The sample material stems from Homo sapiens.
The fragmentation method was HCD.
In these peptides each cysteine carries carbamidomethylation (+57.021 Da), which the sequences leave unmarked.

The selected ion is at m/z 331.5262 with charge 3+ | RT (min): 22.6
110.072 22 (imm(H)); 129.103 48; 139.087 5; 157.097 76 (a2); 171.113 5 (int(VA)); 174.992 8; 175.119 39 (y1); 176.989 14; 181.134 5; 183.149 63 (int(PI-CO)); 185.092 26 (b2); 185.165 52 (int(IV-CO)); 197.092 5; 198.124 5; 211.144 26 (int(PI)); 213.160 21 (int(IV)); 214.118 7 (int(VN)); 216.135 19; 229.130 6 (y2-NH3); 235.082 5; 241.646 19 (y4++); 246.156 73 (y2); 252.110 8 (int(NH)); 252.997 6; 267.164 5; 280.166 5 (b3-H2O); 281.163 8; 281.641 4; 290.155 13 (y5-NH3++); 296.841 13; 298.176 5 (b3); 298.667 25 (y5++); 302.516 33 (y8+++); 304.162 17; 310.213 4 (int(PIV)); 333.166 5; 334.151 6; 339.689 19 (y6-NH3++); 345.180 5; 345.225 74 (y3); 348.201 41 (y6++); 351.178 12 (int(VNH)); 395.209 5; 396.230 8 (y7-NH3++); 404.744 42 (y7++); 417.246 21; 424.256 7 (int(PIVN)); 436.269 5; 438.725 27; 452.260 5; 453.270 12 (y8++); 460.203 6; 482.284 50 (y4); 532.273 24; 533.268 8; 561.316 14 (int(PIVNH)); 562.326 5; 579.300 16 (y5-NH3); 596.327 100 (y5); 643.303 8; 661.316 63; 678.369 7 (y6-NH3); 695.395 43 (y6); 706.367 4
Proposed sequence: SPIVNHVAR
Posterior probability: 0.99
Modified residues: none | Chemical formula: C43H73N15O12 | Precursor mass error: +0.5 ppm | Share of listed intensity explained: 73% | Taxon: Homo sapiens | Order not shown by the fragments: none